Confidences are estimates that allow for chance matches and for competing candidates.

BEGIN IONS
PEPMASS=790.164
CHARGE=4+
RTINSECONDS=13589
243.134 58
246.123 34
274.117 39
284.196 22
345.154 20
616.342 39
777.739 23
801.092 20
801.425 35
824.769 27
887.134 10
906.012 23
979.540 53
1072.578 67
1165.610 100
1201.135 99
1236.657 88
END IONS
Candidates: {"AVLESWAAGEWFTSRPAIADKYTLTVFK": "90%"}
PTMs: none
Formula: C149H221N35O41
Share of listed intensity explained: 91%
Backbone bonds with an ion: 7 of 27
Taxon: Pseudomonas putida
Precursor neutral mass: 3156.627 Da
Marked peaks:
1165.610 → y20^2
1201.135 → y21^2
1236.657 → y22^2
1072.578 → y18^2
243.134 → internal-LE
979.540 → y17^2
274.117 → internal-SW
801.425 → y21^3 M+1
246.123 → internal-SW-CO
824.769 → y22^3
906.012 → y16^2
284.196 → b3
801.092 → y21^3
345.154 → internal-SWA

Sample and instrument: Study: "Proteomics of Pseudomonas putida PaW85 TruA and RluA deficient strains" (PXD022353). Species: Pseudomonas putida KT2440. Sample details: strain: PaW85 (KT2440 isogenic); material: whole cells; genotype: truA deletion; medium: M9 glucose + casamino acids; time: mid-log phase. The peptides come from proteins digested with trypsin. Recorded on LTQ Orbitrap XL.